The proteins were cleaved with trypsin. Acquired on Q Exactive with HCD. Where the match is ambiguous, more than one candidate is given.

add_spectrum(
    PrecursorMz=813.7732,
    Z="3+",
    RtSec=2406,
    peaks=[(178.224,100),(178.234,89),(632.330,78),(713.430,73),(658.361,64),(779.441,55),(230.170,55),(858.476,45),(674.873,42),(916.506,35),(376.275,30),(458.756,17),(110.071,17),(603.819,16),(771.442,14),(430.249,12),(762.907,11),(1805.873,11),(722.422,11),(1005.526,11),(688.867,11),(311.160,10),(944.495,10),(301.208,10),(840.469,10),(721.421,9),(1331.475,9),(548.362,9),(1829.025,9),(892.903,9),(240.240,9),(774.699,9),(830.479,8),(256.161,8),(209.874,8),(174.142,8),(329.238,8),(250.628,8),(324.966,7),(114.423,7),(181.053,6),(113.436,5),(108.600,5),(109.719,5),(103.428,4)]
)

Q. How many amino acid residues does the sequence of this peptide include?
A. Residue count: 20.

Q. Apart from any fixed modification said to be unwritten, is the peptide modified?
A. Yes; a TMT 6/10/11-plex tag on the N-terminus and a TMT 6/10/11-plex tag on K20.

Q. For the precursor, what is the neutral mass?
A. 2438.298 Da = 3 × (m/z − 1.00728).

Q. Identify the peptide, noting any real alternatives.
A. [TMT6plex]-AELDLSPHGGGLFHGSSATK[TMT6plex]
Chance of being right: 0.99
Not ruled out: none found

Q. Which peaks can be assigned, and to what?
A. immonium H 110.071, tag ion 230.170, b1 301.208, y1 376.275, b2 430.249, y7²⁺ 458.756, y3 548.362, b10²⁺ 603.819, b11²⁺ 632.330, b4 658.361, b12²⁺ 688.867, y5 722.422, b5 771.442, y6 779.441, a6 830.479, b6-H2O 840.469, b6 858.476, y7 916.506, y18²⁺ 1005.526

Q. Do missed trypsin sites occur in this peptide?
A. No site was missed.

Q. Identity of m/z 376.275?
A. The peak at m/z 376.275 is assigned to y1, which represents the last residue (K), charge 1+.

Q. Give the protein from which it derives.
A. Intercellular adhesion molecule 1 (Tcam1, A6HK25), residues 190 to 209.

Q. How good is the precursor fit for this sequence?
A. Calc. m/z 813.7726, error +0.7 ppm.